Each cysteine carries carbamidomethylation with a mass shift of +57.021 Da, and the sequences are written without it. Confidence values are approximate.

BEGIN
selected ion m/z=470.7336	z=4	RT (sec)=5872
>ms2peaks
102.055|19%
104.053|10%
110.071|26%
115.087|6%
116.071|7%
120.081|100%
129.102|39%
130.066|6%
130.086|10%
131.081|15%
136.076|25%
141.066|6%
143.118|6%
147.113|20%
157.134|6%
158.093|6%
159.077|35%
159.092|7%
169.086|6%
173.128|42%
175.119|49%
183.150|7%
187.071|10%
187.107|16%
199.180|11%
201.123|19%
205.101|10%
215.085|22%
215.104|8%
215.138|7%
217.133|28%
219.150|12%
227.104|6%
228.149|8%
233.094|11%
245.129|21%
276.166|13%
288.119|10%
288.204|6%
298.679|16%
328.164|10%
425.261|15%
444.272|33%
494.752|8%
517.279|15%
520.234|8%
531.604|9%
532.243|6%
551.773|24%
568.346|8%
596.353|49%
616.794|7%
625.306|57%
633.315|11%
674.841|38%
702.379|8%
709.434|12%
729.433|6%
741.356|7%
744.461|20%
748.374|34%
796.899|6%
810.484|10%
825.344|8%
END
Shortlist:
1) TGEPFVFNYREDLHR | 0.99
Formula: C85H122N24O25; Precursor error: +2.1 ppm; Taxon: Homo sapiens; Neutral mass: 1878.905 Da; Residues the ladder does not order: T1-G2, Y9-D12, L13-H14
What each peak is: 102.055 (Imm-E) | 110.071 (Imm-H) | 120.081 (Imm-F) | 131.081 (a2) | 136.076 (Imm-Y) | 141.066 (b2-H2O) | 158.093 (y1-NH3) | 159.077 (b2) | 175.119 (y1) | 187.071 (int(GE)) | 217.133 (int(PF-CO)) | 227.104 (int(EP)) | 245.129 (int(PF)) | 288.119 (b3) | 425.261 (y3) | 494.752 (y7 2+) | 531.604 (y12 3+) | 532.243 (b5) | 551.773 (y8 2+) | 616.794 (y9-NH3 2+) | 625.306 (y9 2+) | 674.841 (y10 2+) | 748.374 (y11 2+) | 796.899 (y12 2+)

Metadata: The sample derives from Homo sapiens. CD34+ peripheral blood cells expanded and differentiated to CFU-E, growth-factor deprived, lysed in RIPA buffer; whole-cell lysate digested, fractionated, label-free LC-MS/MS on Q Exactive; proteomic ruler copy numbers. Recorded for this sample: strain: primary erythroid progenitor (CFU-E) cells; material: whole cell lysate; clinical group: healthy donor; treatment: unstimulated, growth factor deprived; method: label-free LC-MS/MS, Q Exactive. Enzyme used for proteolysis: trypsin. Spectra were acquired by HCD fragmentation.